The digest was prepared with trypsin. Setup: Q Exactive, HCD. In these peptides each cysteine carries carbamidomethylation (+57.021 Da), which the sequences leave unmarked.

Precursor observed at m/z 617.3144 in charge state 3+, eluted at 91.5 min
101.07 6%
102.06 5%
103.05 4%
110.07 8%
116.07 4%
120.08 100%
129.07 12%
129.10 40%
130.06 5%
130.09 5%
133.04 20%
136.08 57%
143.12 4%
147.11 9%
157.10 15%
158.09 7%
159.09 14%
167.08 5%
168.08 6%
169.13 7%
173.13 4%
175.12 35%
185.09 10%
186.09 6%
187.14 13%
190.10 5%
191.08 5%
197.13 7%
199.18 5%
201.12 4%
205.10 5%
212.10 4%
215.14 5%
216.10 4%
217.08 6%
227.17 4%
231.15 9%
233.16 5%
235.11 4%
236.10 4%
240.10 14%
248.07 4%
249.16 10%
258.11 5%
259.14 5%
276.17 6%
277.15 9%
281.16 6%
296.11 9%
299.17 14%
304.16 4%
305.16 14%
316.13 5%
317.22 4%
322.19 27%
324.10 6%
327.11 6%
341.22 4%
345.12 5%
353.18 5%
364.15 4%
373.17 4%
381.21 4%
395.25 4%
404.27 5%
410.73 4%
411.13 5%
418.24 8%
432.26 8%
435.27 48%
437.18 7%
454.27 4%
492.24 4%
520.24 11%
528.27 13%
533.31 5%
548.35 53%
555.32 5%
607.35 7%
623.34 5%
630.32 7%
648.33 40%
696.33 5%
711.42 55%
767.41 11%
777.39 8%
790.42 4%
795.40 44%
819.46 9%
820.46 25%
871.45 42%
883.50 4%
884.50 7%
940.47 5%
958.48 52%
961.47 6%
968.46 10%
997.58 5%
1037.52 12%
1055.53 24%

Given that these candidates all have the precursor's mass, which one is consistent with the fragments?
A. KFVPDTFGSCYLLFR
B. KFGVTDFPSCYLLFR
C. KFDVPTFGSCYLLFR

Choice B, KFGVTDFPSCYLLFR. Matching the b and y ions to the spectrum gives 8 for A, 14 for B and 8 for C.

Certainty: firm, 99%
Matched peaks: 120.08 is immonium F; 129.10 is internal-GV-CO; 133.04 is immonium C(cam); 136.08 is immonium Y; 157.10 is internal-GV; 158.09 is y1-NH3; 167.08 is internal-PS-H2O; 173.13 is internal-VT-CO; 175.12 is y1; 185.09 is internal-PS; 199.18 is internal-LL-CO; 201.12 is internal-VT; 205.10 is internal-FG; 217.08 is internal-TD; 227.17 is internal-LL; 248.07 is internal-SC; 249.16 is internal-YL-CO; 259.14 is b2-NH3; 276.17 is b2; 277.15 is internal-YL; 296.11 is internal-CY-CO; 304.16 is internal-FGV; 305.16 is y2-NH3; 322.19 is y2; 324.10 is internal-CY; 327.11 is internal-PSC-H2O; 345.12 is internal-PSC; 364.15 is internal-TDF; 373.17 is internal-GVTD; 404.27 is a4; 411.13 is internal-SCY; 418.24 is y3-NH3; 432.26 is b4; 435.27 is y3; 437.18 is internal-CYL; 528.27 is y8++; 533.31 is b5; 548.35 is y4; 630.32 is b6-H2O; 648.33 is b6; 711.42 is y5; 767.41 is a7; 777.39 is b7-H2O; 795.40 is b7; 871.45 is y6; 940.47 is y7-H2O; 958.48 is y7; 961.47 is b9-H2O; 1037.52 is y8-H2O; 1055.53 is y8
Probable co-eluting peptide: QGLLPVLESFK/2 at m/z 615.86, with 147.11 is y1; 186.09 is b2; 299.17 is b3; 381.21 is y3; 623.34 is y5; 819.46 is y7